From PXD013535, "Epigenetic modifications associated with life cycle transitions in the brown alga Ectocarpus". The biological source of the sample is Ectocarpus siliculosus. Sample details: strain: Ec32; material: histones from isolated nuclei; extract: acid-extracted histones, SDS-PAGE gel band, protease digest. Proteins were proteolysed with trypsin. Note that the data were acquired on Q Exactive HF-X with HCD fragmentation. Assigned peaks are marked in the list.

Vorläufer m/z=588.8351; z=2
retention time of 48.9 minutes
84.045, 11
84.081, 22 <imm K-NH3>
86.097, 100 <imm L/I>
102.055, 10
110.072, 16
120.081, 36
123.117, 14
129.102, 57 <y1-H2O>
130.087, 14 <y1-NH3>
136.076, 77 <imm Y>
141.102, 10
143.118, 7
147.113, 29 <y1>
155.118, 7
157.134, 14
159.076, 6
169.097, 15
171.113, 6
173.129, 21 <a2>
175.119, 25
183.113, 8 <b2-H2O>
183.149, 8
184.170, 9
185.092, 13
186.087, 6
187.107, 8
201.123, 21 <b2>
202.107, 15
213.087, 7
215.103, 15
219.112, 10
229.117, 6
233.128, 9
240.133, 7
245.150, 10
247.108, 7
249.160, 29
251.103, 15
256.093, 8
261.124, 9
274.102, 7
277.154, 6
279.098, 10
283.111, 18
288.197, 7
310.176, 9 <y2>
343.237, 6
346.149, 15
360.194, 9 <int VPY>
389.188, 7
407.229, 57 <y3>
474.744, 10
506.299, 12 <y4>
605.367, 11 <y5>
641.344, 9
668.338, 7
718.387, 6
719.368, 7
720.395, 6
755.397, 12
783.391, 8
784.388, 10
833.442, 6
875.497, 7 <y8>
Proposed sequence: LSTGNVVVPYK [confident]
Modified residues: none; Elemental formula: C54H89N13O16; Precursor mass error: +0.5 ppm; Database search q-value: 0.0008; Measured neutral mass: 1175.656 Da; Order not shown by the fragments: L1-S2, G4-V6